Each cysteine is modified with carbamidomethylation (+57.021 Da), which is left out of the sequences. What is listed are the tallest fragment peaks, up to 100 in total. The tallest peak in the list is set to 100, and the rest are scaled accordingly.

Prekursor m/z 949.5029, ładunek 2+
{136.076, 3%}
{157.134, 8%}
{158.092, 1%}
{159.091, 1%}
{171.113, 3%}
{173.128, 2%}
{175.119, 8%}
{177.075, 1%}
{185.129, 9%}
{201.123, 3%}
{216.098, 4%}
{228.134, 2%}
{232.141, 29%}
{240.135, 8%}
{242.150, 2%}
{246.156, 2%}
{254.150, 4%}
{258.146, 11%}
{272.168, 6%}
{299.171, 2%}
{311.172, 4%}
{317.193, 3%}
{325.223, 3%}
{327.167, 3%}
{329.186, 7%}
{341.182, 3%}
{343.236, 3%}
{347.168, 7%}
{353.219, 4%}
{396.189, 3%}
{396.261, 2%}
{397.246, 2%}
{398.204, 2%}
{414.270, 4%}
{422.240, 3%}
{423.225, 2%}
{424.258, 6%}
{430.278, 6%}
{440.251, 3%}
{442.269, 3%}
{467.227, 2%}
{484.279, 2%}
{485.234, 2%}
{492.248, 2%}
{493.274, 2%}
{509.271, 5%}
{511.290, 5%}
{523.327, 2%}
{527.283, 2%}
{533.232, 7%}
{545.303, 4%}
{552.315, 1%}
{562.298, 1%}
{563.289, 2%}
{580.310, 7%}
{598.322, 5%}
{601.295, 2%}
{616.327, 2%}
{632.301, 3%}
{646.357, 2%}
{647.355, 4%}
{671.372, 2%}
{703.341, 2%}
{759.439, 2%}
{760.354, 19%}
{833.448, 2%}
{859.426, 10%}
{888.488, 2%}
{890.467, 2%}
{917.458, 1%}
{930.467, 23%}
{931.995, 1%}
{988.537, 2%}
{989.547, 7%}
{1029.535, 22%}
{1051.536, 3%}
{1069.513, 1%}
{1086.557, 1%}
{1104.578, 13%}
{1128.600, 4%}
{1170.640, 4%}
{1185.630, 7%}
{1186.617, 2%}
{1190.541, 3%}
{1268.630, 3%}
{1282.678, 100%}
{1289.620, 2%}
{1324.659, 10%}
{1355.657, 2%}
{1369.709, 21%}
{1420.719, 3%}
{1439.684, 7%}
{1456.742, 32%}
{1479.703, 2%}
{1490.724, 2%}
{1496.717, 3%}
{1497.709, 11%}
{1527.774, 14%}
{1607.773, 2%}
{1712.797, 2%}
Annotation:
| m/z | ion |
|---|---|
| 175.119 | y1 +R |
| 232.141 | y2 +G |
| 347.168 | y3 +N[Deamidated] |
| 533.232 | y5 +GE |
| 632.301 | y6 +V |
| 703.341 | y7 +A |
| 760.354 | y8 +G |
| 859.426 | y9 +V |
| 930.467 | y10 +A |
| 1029.535 | y11 +V |
| 1128.600 | y12 +V |
| 1185.630 | y13 +G |
| 1282.678 | y14 +P |
| 1369.709 | y15 +S |
| 1456.742 | y16 +S |
| 1527.774 | y17 +A |
| 171.113 | b2 +LG |
| 258.146 | b3 +S |
| 442.269 | b5 +LA |
| 616.327 | b7 +SS |
| 158.092 | y1-NH3 |
| 240.135 | b3-H2O |
| 353.219 | b4-H2O |
| 424.258 | b5-H2O |
| 511.290 | b6-H2O |
| 598.322 | b7-H2O |
| 414.270 | a5 |
| 157.134 | int LA-CO |
| 173.128 | int SL-CO |
| 185.129 | int LA |
| 201.123 | int SL |
| 228.134 | int AVG |
| 254.150 | int PGV |
| 299.171 | int AVGA |
| 341.182 | int SPGV |
| 523.327 | int PGVVAV |
ID: LGSLASSPGVVAVGAVGEN[Deamidated]GR - 99%
Elemental formula: C80H136N24O29
Theoretical neutral mass: 1896.9905 Da
Bonds covered: 18 of 20
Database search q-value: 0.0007
Observed mass: 1896.991 Da
Residues whose order the peaks leave open: L1-G2, G17-E18

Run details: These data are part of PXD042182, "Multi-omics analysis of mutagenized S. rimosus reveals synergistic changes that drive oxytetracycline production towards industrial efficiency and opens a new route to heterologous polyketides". The biological source of the sample is Streptomyces rimosus subsp. rimosus. The sample: material: cells. Enzyme used for proteolysis: trypsin. Spectrometer: Q Exactive HF. Multiply charged fragments may be listed at their singly charged m/z, since the data were charge-deconvoluted.